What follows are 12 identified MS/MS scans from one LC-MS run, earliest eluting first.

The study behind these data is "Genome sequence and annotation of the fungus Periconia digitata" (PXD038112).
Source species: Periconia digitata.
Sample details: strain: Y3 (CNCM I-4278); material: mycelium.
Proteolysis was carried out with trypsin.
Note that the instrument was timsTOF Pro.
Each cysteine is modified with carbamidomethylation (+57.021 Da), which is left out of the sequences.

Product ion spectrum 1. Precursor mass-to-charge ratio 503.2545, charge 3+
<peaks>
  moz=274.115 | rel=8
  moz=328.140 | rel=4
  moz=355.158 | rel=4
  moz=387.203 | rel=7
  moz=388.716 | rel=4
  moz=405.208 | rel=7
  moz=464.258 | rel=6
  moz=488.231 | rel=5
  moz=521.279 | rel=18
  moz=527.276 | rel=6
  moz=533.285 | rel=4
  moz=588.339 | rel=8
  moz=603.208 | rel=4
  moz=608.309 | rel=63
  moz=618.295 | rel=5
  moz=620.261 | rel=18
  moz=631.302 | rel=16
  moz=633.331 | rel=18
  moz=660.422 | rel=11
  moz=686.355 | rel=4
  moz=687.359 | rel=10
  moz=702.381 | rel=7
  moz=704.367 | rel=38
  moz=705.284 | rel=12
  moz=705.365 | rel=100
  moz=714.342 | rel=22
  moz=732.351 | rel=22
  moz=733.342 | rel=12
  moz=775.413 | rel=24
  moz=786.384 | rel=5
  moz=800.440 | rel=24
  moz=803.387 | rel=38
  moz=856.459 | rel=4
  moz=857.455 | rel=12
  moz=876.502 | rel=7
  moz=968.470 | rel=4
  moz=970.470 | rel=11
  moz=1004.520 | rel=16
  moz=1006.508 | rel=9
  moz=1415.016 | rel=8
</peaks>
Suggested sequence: KFEPETAPSGFAAR [very high]
Peaks accounted for:
<peaks>
  moz=274.115 | rel=8 | annotation=?
  moz=328.140 | rel=4 | annotation=?
  moz=355.158 | rel=4 | annotation=?
  moz=387.203 | rel=7 | annotation=b3-H2O
  moz=388.716 | rel=4 | annotation=?
  moz=405.208 | rel=7 | annotation=b3
  moz=464.258 | rel=6 | annotation=y4
  moz=488.231 | rel=5 | annotation=?
  moz=521.279 | rel=18 | annotation=y5
  moz=527.276 | rel=6 | annotation=?
  moz=533.285 | rel=4 | annotation=?
  moz=588.339 | rel=8 | annotation=?
  moz=603.208 | rel=4 | annotation=?
  moz=608.309 | rel=63 | annotation=y6
  moz=618.295 | rel=5 | annotation=?
  moz=620.261 | rel=18 | annotation=?
  moz=631.302 | rel=16 | annotation=b5
  moz=633.331 | rel=18 | annotation=?
  moz=660.422 | rel=11 | annotation=?
  moz=686.355 | rel=4 | annotation=?
  moz=687.359 | rel=10 | annotation=y7-H2O
  moz=702.381 | rel=7 | annotation=?
  moz=704.367 | rel=38 | annotation=?
  moz=705.284 | rel=12 | annotation=?
  moz=705.365 | rel=100 | annotation=y7
  moz=714.342 | rel=22 | annotation=b6-H2O
  moz=732.351 | rel=22 | annotation=b6
  moz=733.342 | rel=12 | annotation=?
  moz=775.413 | rel=24 | annotation=?
  moz=786.384 | rel=5 | annotation=?
  moz=800.440 | rel=24 | annotation=?
  moz=803.387 | rel=38 | annotation=b7
  moz=856.459 | rel=4 | annotation=?
  moz=857.455 | rel=12 | annotation=?
  moz=876.502 | rel=7 | annotation=?
  moz=968.470 | rel=4 | annotation=?
  moz=970.470 | rel=11 | annotation=?
  moz=1004.520 | rel=16 | annotation=?
  moz=1006.508 | rel=9 | annotation=?
  moz=1415.016 | rel=8 | annotation=?
</peaks>

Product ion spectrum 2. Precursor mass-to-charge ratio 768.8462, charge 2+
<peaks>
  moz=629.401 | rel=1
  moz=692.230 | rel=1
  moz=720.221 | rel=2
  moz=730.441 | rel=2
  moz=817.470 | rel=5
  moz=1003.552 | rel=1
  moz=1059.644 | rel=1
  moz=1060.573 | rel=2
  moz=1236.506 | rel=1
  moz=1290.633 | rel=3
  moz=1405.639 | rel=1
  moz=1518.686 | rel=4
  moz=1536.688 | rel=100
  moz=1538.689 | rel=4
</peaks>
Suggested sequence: MDDDGWSTVTKPGK [high]
Peaks accounted for:
<peaks>
  moz=629.401 | rel=1 | annotation=y6
  moz=692.230 | rel=1 | annotation=a6
  moz=720.221 | rel=2 | annotation=b6
  moz=730.441 | rel=2 | annotation=y7
  moz=817.470 | rel=5 | annotation=y8
  moz=1003.552 | rel=1 | annotation=y9
  moz=1059.644 | rel=1 | annotation=?
  moz=1060.573 | rel=2 | annotation=y10
  moz=1236.506 | rel=1 | annotation=b11
  moz=1290.633 | rel=3 | annotation=y12
  moz=1405.639 | rel=1 | annotation=y13
  moz=1518.686 | rel=4 | annotation=?
  moz=1536.688 | rel=100 | annotation=precursor
  moz=1538.689 | rel=4 | annotation=?
</peaks>

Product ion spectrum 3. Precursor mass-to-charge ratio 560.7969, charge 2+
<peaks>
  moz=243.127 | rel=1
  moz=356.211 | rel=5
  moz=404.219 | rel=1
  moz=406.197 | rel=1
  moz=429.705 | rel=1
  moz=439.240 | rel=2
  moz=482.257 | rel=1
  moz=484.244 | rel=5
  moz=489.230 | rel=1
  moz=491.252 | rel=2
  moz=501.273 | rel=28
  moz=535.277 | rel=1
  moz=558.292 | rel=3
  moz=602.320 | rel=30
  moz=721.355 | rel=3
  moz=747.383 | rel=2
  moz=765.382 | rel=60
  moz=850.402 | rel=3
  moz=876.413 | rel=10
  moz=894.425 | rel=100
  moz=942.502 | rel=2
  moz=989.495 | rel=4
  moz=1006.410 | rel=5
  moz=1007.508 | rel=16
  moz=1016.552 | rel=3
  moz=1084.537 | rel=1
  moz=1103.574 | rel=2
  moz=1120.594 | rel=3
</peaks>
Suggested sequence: LLEYTPTQR [very high]
Peaks accounted for:
<peaks>
  moz=243.127 | rel=1 | annotation=?
  moz=356.211 | rel=5 | annotation=b3
  moz=404.219 | rel=1 | annotation=y3
  moz=406.197 | rel=1 | annotation=?
  moz=429.705 | rel=1 | annotation=?
  moz=439.240 | rel=2 | annotation=?
  moz=482.257 | rel=1 | annotation=?
  moz=484.244 | rel=5 | annotation=y4-NH3
  moz=489.230 | rel=1 | annotation=?
  moz=491.252 | rel=2 | annotation=?
  moz=501.273 | rel=28 | annotation=y4
  moz=535.277 | rel=1 | annotation=?
  moz=558.292 | rel=3 | annotation=?
  moz=602.320 | rel=30 | annotation=y5
  moz=721.355 | rel=3 | annotation=?
  moz=747.383 | rel=2 | annotation=?
  moz=765.382 | rel=60 | annotation=y6
  moz=850.402 | rel=3 | annotation=?
  moz=876.413 | rel=10 | annotation=y7-H2O
  moz=894.425 | rel=100 | annotation=y7
  moz=942.502 | rel=2 | annotation=?
  moz=989.495 | rel=4 | annotation=y8-H2O
  moz=1006.410 | rel=5 | annotation=?
  moz=1007.508 | rel=16 | annotation=y8
  moz=1016.552 | rel=3 | annotation=?
  moz=1084.537 | rel=1 | annotation=?
  moz=1103.574 | rel=2 | annotation=?
  moz=1120.594 | rel=3 | annotation=precursor
</peaks>

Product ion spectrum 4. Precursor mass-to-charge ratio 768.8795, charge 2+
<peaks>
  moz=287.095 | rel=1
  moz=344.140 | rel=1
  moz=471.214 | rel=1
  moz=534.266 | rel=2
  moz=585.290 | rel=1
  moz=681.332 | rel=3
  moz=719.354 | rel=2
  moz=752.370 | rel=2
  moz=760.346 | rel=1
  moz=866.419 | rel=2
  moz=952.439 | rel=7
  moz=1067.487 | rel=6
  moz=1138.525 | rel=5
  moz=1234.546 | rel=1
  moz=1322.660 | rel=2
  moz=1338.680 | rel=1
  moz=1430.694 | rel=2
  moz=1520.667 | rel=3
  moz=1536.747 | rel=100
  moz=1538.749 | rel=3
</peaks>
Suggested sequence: VDELKPEYMEVGK [high]
Peaks accounted for:
<peaks>
  moz=287.095 | rel=1 | annotation=?
  moz=344.140 | rel=1 | annotation=b3
  moz=471.214 | rel=1 | annotation=?
  moz=534.266 | rel=2 | annotation=?
  moz=585.290 | rel=1 | annotation=?
  moz=681.332 | rel=3 | annotation=?
  moz=719.354 | rel=2 | annotation=y12++
  moz=752.370 | rel=2 | annotation=?
  moz=760.346 | rel=1 | annotation=?
  moz=866.419 | rel=2 | annotation=?
  moz=952.439 | rel=7 | annotation=y8
  moz=1067.487 | rel=6 | annotation=?
  moz=1138.525 | rel=5 | annotation=?
  moz=1234.546 | rel=1 | annotation=b10
  moz=1322.660 | rel=2 | annotation=y11
  moz=1338.680 | rel=1 | annotation=?
  moz=1430.694 | rel=2 | annotation=?
  moz=1520.667 | rel=3 | annotation=?
  moz=1536.747 | rel=100 | annotation=precursor
  moz=1538.749 | rel=3 | annotation=?
</peaks>
Probable second peptide in the scan: GNDLANSNAFGMAQK, charge 2, m/z 769.37; its peaks: 287.10 b3, 471.21 b5, 534.27 y5, 681.33 y6, 752.37 y7, 866.42 y8, 1067.49 y10, 1138.53 y11

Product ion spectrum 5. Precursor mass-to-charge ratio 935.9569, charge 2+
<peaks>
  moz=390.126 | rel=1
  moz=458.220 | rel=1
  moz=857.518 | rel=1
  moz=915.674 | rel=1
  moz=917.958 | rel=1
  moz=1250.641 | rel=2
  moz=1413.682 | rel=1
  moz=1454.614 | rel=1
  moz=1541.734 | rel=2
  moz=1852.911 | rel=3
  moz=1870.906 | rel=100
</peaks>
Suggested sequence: SELQYDDYVGTTVKPR [high]
Peaks accounted for:
<peaks>
  moz=390.126 | rel=1 | annotation=?
  moz=458.220 | rel=1 | annotation=b4
  moz=857.518 | rel=1 | annotation=y8
  moz=915.674 | rel=1 | annotation=?
  moz=917.958 | rel=1 | annotation=?
  moz=1250.641 | rel=2 | annotation=y11
  moz=1413.682 | rel=1 | annotation=y12
  moz=1454.614 | rel=1 | annotation=b13-NH3
  moz=1541.734 | rel=2 | annotation=y13
  moz=1852.911 | rel=3 | annotation=?
  moz=1870.906 | rel=100 | annotation=precursor
</peaks>

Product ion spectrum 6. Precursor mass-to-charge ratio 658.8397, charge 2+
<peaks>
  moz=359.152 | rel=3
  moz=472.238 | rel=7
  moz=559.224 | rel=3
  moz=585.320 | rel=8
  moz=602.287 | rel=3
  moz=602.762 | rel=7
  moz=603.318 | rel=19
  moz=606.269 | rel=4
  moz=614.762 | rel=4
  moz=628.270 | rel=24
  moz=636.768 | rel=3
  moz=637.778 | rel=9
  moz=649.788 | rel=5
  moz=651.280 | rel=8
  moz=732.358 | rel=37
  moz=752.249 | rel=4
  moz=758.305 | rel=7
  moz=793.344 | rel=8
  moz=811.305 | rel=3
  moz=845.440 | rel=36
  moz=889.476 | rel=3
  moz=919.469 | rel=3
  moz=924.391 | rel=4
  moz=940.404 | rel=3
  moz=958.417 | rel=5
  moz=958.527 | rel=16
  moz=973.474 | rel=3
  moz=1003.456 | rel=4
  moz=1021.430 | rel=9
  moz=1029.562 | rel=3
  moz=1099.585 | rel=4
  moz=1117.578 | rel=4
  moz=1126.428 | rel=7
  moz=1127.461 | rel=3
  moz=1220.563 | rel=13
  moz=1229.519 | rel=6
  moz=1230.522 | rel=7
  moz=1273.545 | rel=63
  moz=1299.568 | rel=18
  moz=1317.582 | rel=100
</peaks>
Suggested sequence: EASALLEGNLGSR [high]
Peaks accounted for:
<peaks>
  moz=359.152 | rel=3 | annotation=b4
  moz=472.238 | rel=7 | annotation=b5
  moz=559.224 | rel=3 | annotation=?
  moz=585.320 | rel=8 | annotation=b6
  moz=602.287 | rel=3 | annotation=?
  moz=602.762 | rel=7 | annotation=?
  moz=603.318 | rel=19 | annotation=y6
  moz=606.269 | rel=4 | annotation=?
  moz=614.762 | rel=4 | annotation=?
  moz=628.270 | rel=24 | annotation=?
  moz=636.768 | rel=3 | annotation=?
  moz=637.778 | rel=9 | annotation=?
  moz=649.788 | rel=5 | annotation=?
  moz=651.280 | rel=8 | annotation=?
  moz=732.358 | rel=37 | annotation=y7
  moz=752.249 | rel=4 | annotation=?
  moz=758.305 | rel=7 | annotation=?
  moz=793.344 | rel=8 | annotation=?
  moz=811.305 | rel=3 | annotation=?
  moz=845.440 | rel=36 | annotation=y8
  moz=889.476 | rel=3 | annotation=?
  moz=919.469 | rel=3 | annotation=?
  moz=924.391 | rel=4 | annotation=?
  moz=940.404 | rel=3 | annotation=?
  moz=958.417 | rel=5 | annotation=?
  moz=958.527 | rel=16 | annotation=y9
  moz=973.474 | rel=3 | annotation=?
  moz=1003.456 | rel=4 | annotation=?
  moz=1021.430 | rel=9 | annotation=?
  moz=1029.562 | rel=3 | annotation=y10
  moz=1099.585 | rel=4 | annotation=?
  moz=1117.578 | rel=4 | annotation=?
  moz=1126.428 | rel=7 | annotation=?
  moz=1127.461 | rel=3 | annotation=?
  moz=1220.563 | rel=13 | annotation=?
  moz=1229.519 | rel=6 | annotation=?
  moz=1230.522 | rel=7 | annotation=?
  moz=1273.545 | rel=63 | annotation=?
  moz=1299.568 | rel=18 | annotation=?
  moz=1317.582 | rel=100 | annotation=?
</peaks>

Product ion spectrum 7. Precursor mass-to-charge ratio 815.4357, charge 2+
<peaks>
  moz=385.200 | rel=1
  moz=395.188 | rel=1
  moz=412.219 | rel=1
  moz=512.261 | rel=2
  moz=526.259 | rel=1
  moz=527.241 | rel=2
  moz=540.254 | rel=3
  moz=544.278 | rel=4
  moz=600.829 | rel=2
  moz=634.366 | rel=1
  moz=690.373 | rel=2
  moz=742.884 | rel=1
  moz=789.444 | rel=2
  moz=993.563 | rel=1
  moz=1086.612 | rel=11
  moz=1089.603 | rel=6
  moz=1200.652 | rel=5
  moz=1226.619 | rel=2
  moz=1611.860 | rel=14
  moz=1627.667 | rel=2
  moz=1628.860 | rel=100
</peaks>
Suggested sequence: QSTINPSLVSATAAAAK [high]
Peaks accounted for:
<peaks>
  moz=385.200 | rel=1 | annotation=?
  moz=395.188 | rel=1 | annotation=?
  moz=412.219 | rel=1 | annotation=b4-H2O
  moz=512.261 | rel=2 | annotation=?
  moz=526.259 | rel=1 | annotation=b5-H2O
  moz=527.241 | rel=2 | annotation=b5-NH3
  moz=540.254 | rel=3 | annotation=?
  moz=544.278 | rel=4 | annotation=?
  moz=600.829 | rel=2 | annotation=y13++
  moz=634.366 | rel=1 | annotation=?
  moz=690.373 | rel=2 | annotation=y8
  moz=742.884 | rel=1 | annotation=?
  moz=789.444 | rel=2 | annotation=y9
  moz=993.563 | rel=1 | annotation=?
  moz=1086.612 | rel=11 | annotation=y12
  moz=1089.603 | rel=6 | annotation=?
  moz=1200.652 | rel=5 | annotation=y13
  moz=1226.619 | rel=2 | annotation=?
  moz=1611.860 | rel=14 | annotation=?
  moz=1627.667 | rel=2 | annotation=?
  moz=1628.860 | rel=100 | annotation=?
</peaks>

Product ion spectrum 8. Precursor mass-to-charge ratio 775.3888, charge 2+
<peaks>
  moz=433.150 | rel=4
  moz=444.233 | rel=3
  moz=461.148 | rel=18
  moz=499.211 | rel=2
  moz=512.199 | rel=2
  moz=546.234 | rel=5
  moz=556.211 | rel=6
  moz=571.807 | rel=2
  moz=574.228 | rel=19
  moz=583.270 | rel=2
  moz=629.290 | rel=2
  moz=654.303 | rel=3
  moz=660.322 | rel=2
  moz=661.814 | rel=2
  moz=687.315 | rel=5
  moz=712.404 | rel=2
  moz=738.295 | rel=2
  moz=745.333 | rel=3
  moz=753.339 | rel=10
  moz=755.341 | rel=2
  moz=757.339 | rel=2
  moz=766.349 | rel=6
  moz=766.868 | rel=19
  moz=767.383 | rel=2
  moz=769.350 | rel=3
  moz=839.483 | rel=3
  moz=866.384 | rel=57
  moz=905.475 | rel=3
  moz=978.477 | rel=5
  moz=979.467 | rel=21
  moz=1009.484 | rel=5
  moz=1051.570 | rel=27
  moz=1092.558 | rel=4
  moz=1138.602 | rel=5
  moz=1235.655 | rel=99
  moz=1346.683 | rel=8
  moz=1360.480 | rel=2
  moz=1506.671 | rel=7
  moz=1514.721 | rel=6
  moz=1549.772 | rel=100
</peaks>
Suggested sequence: (ac)-GSQPSPDDLITHLK [high]
Peaks accounted for:
<peaks>
  moz=433.150 | rel=4 | annotation=?
  moz=444.233 | rel=3 | annotation=?
  moz=461.148 | rel=18 | annotation=?
  moz=499.211 | rel=2 | annotation=b5
  moz=512.199 | rel=2 | annotation=PSPDD internal
  moz=546.234 | rel=5 | annotation=?
  moz=556.211 | rel=6 | annotation=?
  moz=571.807 | rel=2 | annotation=?
  moz=574.228 | rel=19 | annotation=?
  moz=583.270 | rel=2 | annotation=?
  moz=629.290 | rel=2 | annotation=?
  moz=654.303 | rel=3 | annotation=?
  moz=660.322 | rel=2 | annotation=?
  moz=661.814 | rel=2 | annotation=?
  moz=687.315 | rel=5 | annotation=?
  moz=712.404 | rel=2 | annotation=?
  moz=738.295 | rel=2 | annotation=?
  moz=745.333 | rel=3 | annotation=?
  moz=753.339 | rel=10 | annotation=?
  moz=755.341 | rel=2 | annotation=?
  moz=757.339 | rel=2 | annotation=?
  moz=766.349 | rel=6 | annotation=?
  moz=766.868 | rel=19 | annotation=?
  moz=767.383 | rel=2 | annotation=?
  moz=769.350 | rel=3 | annotation=?
  moz=839.483 | rel=3 | annotation=?
  moz=866.384 | rel=57 | annotation=?
  moz=905.475 | rel=3 | annotation=?
  moz=978.477 | rel=5 | annotation=?
  moz=979.467 | rel=21 | annotation=?
  moz=1009.484 | rel=5 | annotation=?
  moz=1051.570 | rel=27 | annotation=y9
  moz=1092.558 | rel=4 | annotation=?
  moz=1138.602 | rel=5 | annotation=y10
  moz=1235.655 | rel=99 | annotation=y11
  moz=1346.683 | rel=8 | annotation=y12-NH3
  moz=1360.480 | rel=2 | annotation=?
  moz=1506.671 | rel=7 | annotation=?
  moz=1514.721 | rel=6 | annotation=?
  moz=1549.772 | rel=100 | annotation=precursor
</peaks>

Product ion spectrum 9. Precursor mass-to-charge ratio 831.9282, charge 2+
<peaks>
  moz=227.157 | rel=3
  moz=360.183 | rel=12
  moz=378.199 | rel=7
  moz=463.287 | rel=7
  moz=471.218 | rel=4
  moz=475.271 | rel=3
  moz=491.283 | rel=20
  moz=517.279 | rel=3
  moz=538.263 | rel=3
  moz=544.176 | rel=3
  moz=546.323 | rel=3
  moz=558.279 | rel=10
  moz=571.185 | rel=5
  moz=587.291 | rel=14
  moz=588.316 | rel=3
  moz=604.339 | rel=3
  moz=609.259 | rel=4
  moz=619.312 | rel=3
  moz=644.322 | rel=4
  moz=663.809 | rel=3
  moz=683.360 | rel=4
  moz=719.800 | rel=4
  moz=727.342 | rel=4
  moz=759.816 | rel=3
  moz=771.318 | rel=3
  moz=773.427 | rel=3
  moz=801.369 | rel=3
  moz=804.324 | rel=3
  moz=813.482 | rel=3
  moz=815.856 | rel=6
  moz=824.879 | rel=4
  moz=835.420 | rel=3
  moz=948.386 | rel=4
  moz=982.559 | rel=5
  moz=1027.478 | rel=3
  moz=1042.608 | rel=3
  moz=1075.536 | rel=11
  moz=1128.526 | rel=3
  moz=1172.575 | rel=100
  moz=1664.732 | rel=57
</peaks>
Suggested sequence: YTLLPPSGSVMAPAMK [high]
Peaks accounted for:
<peaks>
  moz=227.157 | rel=3 | annotation=?
  moz=360.183 | rel=12 | annotation=b3-H2O
  moz=378.199 | rel=7 | annotation=b3
  moz=463.287 | rel=7 | annotation=a4
  moz=471.218 | rel=4 | annotation=?
  moz=475.271 | rel=3 | annotation=?
  moz=491.283 | rel=20 | annotation=b4
  moz=517.279 | rel=3 | annotation=y5
  moz=538.263 | rel=3 | annotation=y11++
  moz=544.176 | rel=3 | annotation=?
  moz=546.323 | rel=3 | annotation=?
  moz=558.279 | rel=10 | annotation=?
  moz=571.185 | rel=5 | annotation=?
  moz=587.291 | rel=14 | annotation=?
  moz=588.316 | rel=3 | annotation=?
  moz=604.339 | rel=3 | annotation=?
  moz=609.259 | rel=4 | annotation=?
  moz=619.312 | rel=3 | annotation=?
  moz=644.322 | rel=4 | annotation=?
  moz=663.809 | rel=3 | annotation=?
  moz=683.360 | rel=4 | annotation=?
  moz=719.800 | rel=4 | annotation=?
  moz=727.342 | rel=4 | annotation=?
  moz=759.816 | rel=3 | annotation=?
  moz=771.318 | rel=3 | annotation=?
  moz=773.427 | rel=3 | annotation=?
  moz=801.369 | rel=3 | annotation=?
  moz=804.324 | rel=3 | annotation=?
  moz=813.482 | rel=3 | annotation=?
  moz=815.856 | rel=6 | annotation=?
  moz=824.879 | rel=4 | annotation=?
  moz=835.420 | rel=3 | annotation=?
  moz=948.386 | rel=4 | annotation=?
  moz=982.559 | rel=5 | annotation=?
  moz=1027.478 | rel=3 | annotation=?
  moz=1042.608 | rel=3 | annotation=?
  moz=1075.536 | rel=11 | annotation=y11
  moz=1128.526 | rel=3 | annotation=?
  moz=1172.575 | rel=100 | annotation=y12
  moz=1664.732 | rel=57 | annotation=?
</peaks>

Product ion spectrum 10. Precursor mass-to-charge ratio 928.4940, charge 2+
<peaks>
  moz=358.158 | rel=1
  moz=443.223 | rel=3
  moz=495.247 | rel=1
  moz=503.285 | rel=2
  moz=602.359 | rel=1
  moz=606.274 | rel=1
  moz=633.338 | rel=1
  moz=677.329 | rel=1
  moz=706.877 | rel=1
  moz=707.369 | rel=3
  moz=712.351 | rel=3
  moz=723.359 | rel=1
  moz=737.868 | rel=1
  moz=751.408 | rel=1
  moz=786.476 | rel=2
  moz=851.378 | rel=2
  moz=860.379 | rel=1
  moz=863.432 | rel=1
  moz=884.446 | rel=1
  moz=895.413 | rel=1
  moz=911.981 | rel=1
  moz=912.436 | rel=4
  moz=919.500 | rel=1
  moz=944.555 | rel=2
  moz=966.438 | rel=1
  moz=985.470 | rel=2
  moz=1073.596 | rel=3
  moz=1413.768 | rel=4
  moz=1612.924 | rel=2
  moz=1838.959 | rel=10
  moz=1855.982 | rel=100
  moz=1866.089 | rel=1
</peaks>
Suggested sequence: QNLSPTAAEASAIVSQIR [high]
Peaks accounted for:
<peaks>
  moz=358.158 | rel=1 | annotation=?
  moz=443.223 | rel=3 | annotation=b4
  moz=495.247 | rel=1 | annotation=?
  moz=503.285 | rel=2 | annotation=y4
  moz=602.359 | rel=1 | annotation=y5
  moz=606.274 | rel=1 | annotation=?
  moz=633.338 | rel=1 | annotation=?
  moz=677.329 | rel=1 | annotation=?
  moz=706.877 | rel=1 | annotation=?
  moz=707.369 | rel=3 | annotation=?
  moz=712.351 | rel=3 | annotation=b7
  moz=723.359 | rel=1 | annotation=?
  moz=737.868 | rel=1 | annotation=?
  moz=751.408 | rel=1 | annotation=?
  moz=786.476 | rel=2 | annotation=y7
  moz=851.378 | rel=2 | annotation=?
  moz=860.379 | rel=1 | annotation=?
  moz=863.432 | rel=1 | annotation=?
  moz=884.446 | rel=1 | annotation=a9
  moz=895.413 | rel=1 | annotation=b9-NH3
  moz=911.981 | rel=1 | annotation=?
  moz=912.436 | rel=4 | annotation=b9
  moz=919.500 | rel=1 | annotation=precursor-H2O++
  moz=944.555 | rel=2 | annotation=y9
  moz=966.438 | rel=1 | annotation=b10-NH3
  moz=985.470 | rel=2 | annotation=?
  moz=1073.596 | rel=3 | annotation=y10
  moz=1413.768 | rel=4 | annotation=y14
  moz=1612.924 | rel=2 | annotation=?
  moz=1838.959 | rel=10 | annotation=?
  moz=1855.982 | rel=100 | annotation=precursor
  moz=1866.089 | rel=1 | annotation=?
</peaks>

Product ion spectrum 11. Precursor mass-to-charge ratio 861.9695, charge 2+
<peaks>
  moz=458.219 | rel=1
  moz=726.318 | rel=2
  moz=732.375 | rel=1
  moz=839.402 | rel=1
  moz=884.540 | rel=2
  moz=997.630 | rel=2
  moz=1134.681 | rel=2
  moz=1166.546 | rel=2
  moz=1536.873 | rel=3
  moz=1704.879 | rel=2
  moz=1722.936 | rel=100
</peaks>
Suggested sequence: ADSAIMHLTEPIIALK [high]
Peaks accounted for:
<peaks>
  moz=458.219 | rel=1 | annotation=b5
  moz=726.318 | rel=2 | annotation=b7
  moz=732.375 | rel=1 | annotation=b14++
  moz=839.402 | rel=1 | annotation=b8
  moz=884.540 | rel=2 | annotation=y8
  moz=997.630 | rel=2 | annotation=y9
  moz=1134.681 | rel=2 | annotation=y10
  moz=1166.546 | rel=2 | annotation=b11
  moz=1536.873 | rel=3 | annotation=y14
  moz=1704.879 | rel=2 | annotation=?
  moz=1722.936 | rel=100 | annotation=precursor
</peaks>

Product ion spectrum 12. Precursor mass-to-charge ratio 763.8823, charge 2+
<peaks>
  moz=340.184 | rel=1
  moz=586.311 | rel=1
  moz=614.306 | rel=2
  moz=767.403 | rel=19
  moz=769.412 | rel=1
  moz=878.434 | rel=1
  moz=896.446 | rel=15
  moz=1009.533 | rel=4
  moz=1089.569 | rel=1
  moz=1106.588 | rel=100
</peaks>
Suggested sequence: CFIPIEPAFAYAK [high]
Peaks accounted for:
<peaks>
  moz=340.184 | rel=1 | annotation=PIE internal
  moz=586.311 | rel=1 | annotation=?
  moz=614.306 | rel=2 | annotation=?
  moz=767.403 | rel=19 | annotation=y7
  moz=769.412 | rel=1 | annotation=?
  moz=878.434 | rel=1 | annotation=y8-H2O
  moz=896.446 | rel=15 | annotation=y8
  moz=1009.533 | rel=4 | annotation=y9
  moz=1089.569 | rel=1 | annotation=y10-NH3
  moz=1106.588 | rel=100 | annotation=y10
</peaks>